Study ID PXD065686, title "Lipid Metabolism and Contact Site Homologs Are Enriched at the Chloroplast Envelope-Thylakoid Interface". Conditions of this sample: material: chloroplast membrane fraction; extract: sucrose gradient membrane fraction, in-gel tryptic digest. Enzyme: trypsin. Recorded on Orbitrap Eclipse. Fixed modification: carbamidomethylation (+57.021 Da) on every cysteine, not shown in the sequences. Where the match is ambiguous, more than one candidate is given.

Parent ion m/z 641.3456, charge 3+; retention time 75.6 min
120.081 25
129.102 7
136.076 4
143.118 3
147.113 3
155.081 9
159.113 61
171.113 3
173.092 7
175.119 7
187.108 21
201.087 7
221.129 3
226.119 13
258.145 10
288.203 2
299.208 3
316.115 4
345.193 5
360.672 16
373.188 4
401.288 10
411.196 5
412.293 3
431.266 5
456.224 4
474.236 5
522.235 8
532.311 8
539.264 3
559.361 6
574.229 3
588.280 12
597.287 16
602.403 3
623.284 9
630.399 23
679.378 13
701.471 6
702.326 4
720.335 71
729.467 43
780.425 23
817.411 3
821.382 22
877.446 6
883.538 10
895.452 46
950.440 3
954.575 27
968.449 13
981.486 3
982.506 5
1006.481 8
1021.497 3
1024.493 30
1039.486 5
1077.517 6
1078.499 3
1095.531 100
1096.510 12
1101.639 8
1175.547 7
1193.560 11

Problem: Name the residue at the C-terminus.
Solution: It is lysine (K).

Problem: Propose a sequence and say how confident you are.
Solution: KAVLFAVPGAFTPTCSQK [99%]

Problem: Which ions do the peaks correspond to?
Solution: 120.081: imm. F | 129.102: y1-H2O | 143.118: internal-AV-CO | 147.113: y1 | 155.081: internal-PG | 171.113: internal-AV | 173.092: y3-NH3++ | 226.119: internal-PGA | 258.145: y2-NH3 | 299.208: b3 | 360.672: y6++ | 373.188: internal-PGAF | 411.196: y7++ | 412.293: b4 | 431.266: internal-AVLF | 474.236: internal-PGAFT | 522.235: y4 | 559.361: b5 | 574.229: internal-PTCSQ | 588.280: y11-H2O++ | 597.287: y11++ | 602.403: a6 | 623.284: y5 | 630.399: b6 | 701.471: a7 | 702.326: y6-H2O | 720.335: y6 | 729.467: b7 | 821.382: y7 | 883.538: b9 | 950.440: y8-H2O | 954.575: b10 | 968.449: y8 | 1039.486: y9 | 1078.499: y10-H2O | 1096.510: y10 | 1101.639: b11 | 1175.547: y11-H2O | 1193.560: y11